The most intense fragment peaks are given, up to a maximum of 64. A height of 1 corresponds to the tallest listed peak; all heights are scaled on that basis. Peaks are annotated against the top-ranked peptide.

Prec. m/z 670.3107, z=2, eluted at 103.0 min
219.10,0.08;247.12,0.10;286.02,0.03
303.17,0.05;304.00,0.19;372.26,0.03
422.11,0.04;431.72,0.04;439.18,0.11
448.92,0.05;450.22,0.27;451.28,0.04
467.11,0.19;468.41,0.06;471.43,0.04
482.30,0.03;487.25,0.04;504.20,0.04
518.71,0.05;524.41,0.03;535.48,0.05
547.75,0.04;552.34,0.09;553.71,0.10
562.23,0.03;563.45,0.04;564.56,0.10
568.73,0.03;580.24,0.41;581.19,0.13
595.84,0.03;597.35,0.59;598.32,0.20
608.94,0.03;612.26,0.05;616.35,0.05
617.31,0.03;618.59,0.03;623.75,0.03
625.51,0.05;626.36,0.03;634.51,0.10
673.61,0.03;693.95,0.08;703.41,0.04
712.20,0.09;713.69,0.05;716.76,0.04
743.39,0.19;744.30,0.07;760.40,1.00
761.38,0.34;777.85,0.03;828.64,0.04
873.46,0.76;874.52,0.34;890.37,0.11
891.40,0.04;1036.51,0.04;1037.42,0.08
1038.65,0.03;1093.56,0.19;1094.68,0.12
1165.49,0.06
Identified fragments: 219.10 -> a2+, 247.12 -> b2+, 303.17 -> y2+, 304.00 -> b3+, 439.18 -> a4+, 450.22 -> y3+, 451.28 -> y3+ isotope, 467.11 -> b4+, 552.34 -> a5+, 562.23 -> b5-H2O+, 580.24 -> b5+, 581.19 -> b5+ isotope, 597.35 -> y4+, 598.32 -> y4+ isotope, 743.39 -> b6+ or y5-NH3+, 760.40 -> y5+, 761.38 -> y5+ isotope, 873.46 -> y6+, 874.52 -> y6+ isotope, 890.37 -> b7+, 891.40 -> b7+ isotope, 1036.51 -> y7+, 1037.42 -> b8+, 1093.56 -> y8+, 1094.68 -> y8+ isotope, 1165.49 -> b9+
Candidates:
1. DMGYLYFFQR, probability 99%
Molecular formula: C64H86N14O16S; Calculated monoisotopic mass: 1338.6067 Da; Error: +0.1 ppm; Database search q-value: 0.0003; Order taken from the database: D1-M2

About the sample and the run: Organisms in this study: Triticum aestivum and [Pennisetum] glaucum subsp. monodii. The sample: extract: total protein, SDS-PAGE pre-fractionated, in-gel tryptic digest. Digestion: trypsin. The measurements used LTQ Orbitrap Elite as the mass spectrometer and CID for fragmentation. Fragment tolerance: 0.5 m/z.